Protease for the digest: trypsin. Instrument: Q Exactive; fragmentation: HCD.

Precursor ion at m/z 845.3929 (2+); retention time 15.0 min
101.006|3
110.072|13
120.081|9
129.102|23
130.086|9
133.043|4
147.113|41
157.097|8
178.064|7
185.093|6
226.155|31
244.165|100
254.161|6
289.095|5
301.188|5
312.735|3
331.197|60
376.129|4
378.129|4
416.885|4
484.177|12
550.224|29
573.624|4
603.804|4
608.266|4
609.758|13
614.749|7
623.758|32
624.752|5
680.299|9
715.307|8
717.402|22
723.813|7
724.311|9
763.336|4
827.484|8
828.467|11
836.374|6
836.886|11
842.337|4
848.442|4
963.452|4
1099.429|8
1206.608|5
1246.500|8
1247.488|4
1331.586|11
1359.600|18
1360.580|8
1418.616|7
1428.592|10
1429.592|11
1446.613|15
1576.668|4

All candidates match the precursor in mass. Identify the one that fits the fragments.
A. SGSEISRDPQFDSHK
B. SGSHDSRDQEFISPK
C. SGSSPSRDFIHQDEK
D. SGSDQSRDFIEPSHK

(B)
Count the b and y ions that match: 1 for A, 16 for B, 1 for C and 1 for D.

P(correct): 0.98
Peaks accounted for: {"110.072": "immonium H", "120.081": "immonium F", "129.102": "y1-18", "130.086": "y1-17", "147.113": "y1", "157.097": "SP-28 internal", "185.093": "SP internal", "226.155": "y2-18", "244.165": "y2", "331.197": "y3", "484.177": "b5", "550.224": "b10(2+)", "603.804": "y10(2+)", "614.749": "b11-18(2+)", "623.758": "b11(2+)", "680.299": "b12(2+)", "715.307": "b13-17(2+)", "723.813": "b13(2+)", "724.311": "b13(2+) M+1", "763.336": "b14-18(2+)", "836.886": "parent-17(2+)", "842.337": "b8", "848.442": "y7", "1099.429": "b10", "1206.608": "y10", "1246.500": "b11", "1331.586": "a12", "1359.600": "b12", "1428.592": "b13-18", "1429.592": "b13-17", "1446.613": "b13"}